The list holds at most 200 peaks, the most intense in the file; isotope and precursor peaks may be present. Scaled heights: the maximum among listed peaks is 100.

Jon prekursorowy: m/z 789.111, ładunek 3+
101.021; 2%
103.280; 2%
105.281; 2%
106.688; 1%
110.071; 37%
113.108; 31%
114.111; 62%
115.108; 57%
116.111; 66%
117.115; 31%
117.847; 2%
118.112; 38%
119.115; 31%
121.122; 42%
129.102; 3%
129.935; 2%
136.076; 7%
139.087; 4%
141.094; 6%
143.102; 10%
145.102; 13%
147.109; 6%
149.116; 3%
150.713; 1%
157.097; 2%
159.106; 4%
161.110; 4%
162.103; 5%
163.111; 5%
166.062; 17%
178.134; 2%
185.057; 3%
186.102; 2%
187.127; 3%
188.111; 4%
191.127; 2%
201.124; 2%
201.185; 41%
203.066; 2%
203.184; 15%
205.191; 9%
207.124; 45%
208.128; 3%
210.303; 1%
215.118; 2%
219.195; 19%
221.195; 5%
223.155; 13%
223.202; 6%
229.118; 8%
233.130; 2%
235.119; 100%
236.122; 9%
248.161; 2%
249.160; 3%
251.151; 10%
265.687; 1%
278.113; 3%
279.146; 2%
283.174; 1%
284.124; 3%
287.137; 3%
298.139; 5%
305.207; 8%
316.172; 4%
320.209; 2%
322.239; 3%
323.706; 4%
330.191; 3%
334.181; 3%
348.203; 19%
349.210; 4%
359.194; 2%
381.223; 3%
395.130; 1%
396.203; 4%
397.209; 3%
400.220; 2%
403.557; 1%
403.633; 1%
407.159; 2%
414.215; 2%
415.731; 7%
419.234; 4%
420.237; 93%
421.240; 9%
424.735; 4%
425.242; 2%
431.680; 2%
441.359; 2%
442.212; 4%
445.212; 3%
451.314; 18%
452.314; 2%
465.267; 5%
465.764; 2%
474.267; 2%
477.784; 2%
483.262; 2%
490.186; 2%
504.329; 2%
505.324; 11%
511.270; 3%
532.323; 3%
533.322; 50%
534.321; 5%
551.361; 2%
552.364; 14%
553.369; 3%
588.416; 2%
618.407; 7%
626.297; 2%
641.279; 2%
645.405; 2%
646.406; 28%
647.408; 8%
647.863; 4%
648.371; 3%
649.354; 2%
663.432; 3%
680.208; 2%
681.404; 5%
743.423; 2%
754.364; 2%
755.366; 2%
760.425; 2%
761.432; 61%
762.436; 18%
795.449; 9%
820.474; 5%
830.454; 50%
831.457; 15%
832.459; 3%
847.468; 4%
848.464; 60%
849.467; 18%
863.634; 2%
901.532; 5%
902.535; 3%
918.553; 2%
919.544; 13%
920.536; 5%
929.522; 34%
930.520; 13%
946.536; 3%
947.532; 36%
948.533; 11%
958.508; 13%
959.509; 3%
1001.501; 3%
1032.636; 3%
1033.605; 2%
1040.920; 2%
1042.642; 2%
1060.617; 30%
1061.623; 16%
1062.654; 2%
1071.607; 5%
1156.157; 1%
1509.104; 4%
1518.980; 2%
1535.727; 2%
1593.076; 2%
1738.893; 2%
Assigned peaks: 451.31 is y1; 552.36 is y2; 681.40 is y3; 795.45 is y4; 958.51 is y5; 420.24 is b1; 533.32 is b2; 646.41 is b3; 761.43 is b4; 848.46 is b5; 947.53 is b6; 1060.62 is b7; 647.86 is b9 2+; 743.42 is b4-H2O; 830.45 is b5-H2O; 929.52 is b6-H2O; 505.32 is a2; 618.41 is a3; 820.47 is a5; 919.54 is a6; 185.06 is internal-DS-H2O; 201.12 is internal-LD-CO; 203.07 is internal-DS; 207.12 is internal-PH-CO; 223.16 is internal-HL-CO; 229.12 is internal-LD; 235.12 is internal-PH; 251.15 is internal-HL; 278.11 is internal-YN; 348.20 is internal-LPH; 407.16 is internal-YNE; 414.22 is internal-HLY; 511.27 is internal-PHLY; 110.07 is immonium H; 136.08 is immonium Y; 305.21 is whole tag; 113.11 is tag reporter; 114.11 is tag reporter; 115.11 is tag reporter; 116.11 is tag reporter; 117.12 is tag reporter; 118.11 is tag reporter; 119.12 is tag reporter; 121.12 is tag reporter; 208.13 is internal-PH-CO isotope; 236.12 is internal-PH isotope; 349.21 is internal-LPH isotope; 421.24 is b1 isotope; 452.31 is y1 isotope; 534.32 is b2 isotope; 553.37 is y2 isotope; 647.41 is b3 isotope; 648.37 is b9 2+ isotope; 762.44 is b4 isotope; 831.46 is b5-H2O isotope; 832.46 is b5-H2O 2nd isotope; 849.47 is b5 isotope; 920.54 is a6 isotope; 930.52 is b6-H2O isotope; 948.53 is b6 isotope; 959.51 is y5 isotope; 1061.62 is b7 isotope
Proposed peptides:
* (itraq8)-DLLDSVLPHLYNETK(itraq8) (confidence 99%)
Mods: an iTRAQ 8-plex tag on the N-terminus and an iTRAQ 8-plex tag on K15
Molecular formula: C93[13C]14H173N25[15N]2O32
Calculated mass: 2364.3150 Da
Explained intensity: 77%
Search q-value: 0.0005
Protein match: Cullin-associated NEDD8-dissociated protein 1 (Cand1, P97536)
Order taken from the database: P8-H9

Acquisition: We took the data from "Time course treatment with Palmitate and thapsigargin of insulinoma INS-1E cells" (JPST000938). Organism of origin: Rattus rattus. Recorded for this sample: material: INS-1E insulinoma cells; strain: INS-1E. The proteins were cleaved with trypsin. Instrument: LTQ Orbitrap Velos (fragmentation by HCD).